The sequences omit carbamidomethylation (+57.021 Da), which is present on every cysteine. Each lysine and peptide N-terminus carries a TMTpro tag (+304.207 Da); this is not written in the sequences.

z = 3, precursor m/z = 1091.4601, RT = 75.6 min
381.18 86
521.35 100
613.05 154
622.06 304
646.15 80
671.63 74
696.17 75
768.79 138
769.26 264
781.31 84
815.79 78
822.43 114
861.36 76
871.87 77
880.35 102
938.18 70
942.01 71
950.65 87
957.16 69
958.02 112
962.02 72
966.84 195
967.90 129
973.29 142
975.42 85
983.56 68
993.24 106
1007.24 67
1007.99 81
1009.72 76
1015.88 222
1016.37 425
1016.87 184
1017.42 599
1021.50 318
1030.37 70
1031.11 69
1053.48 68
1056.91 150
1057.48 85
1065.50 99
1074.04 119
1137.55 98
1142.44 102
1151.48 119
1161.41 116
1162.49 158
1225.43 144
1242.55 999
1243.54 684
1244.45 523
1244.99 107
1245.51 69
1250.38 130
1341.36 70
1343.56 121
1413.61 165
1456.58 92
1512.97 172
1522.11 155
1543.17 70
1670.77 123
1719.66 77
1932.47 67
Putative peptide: TDPYCGYETYDFDVPTADTCDSYGR, probability 90%
PTMs: only the fixed ones
Molecular formula: C135[13C]7H199N31[15N]2O52S2
Calculated monoisotopic mass: 3271.3559 Da
Mass error: +0.8 ppm
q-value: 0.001
Order taken from the database: T1-D2, P3-Y4, C5-Y7, E8-F12, P15-A17, D18-R25
Ions assigned:
b2: 521.35
y11^2+: 622.06
y12^2+: 671.63
b4: 781.31
b13^2+: 966.84
y8: 973.29
b14^2+: 1016.37
y18^2+: 1056.91
b7: 1161.41
y11-NH3: 1225.43
y11: 1242.55
y11 iso1: 1243.54
y12: 1341.36
y13: 1456.58

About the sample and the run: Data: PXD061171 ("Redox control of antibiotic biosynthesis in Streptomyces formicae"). Taxon: Streptomyces formicae. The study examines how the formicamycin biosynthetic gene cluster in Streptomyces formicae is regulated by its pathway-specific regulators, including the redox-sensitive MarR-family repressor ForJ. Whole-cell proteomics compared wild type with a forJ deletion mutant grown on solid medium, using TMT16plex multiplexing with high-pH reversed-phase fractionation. The sample: material: whole-cell biomass; medium: SFM agar; time: 5 days growth. The peptides come from proteins digested with trypsin. Fragment spectra were generated by CID and measured on Orbitrap Eclipse. Fragment tolerance: 0.5 m/z.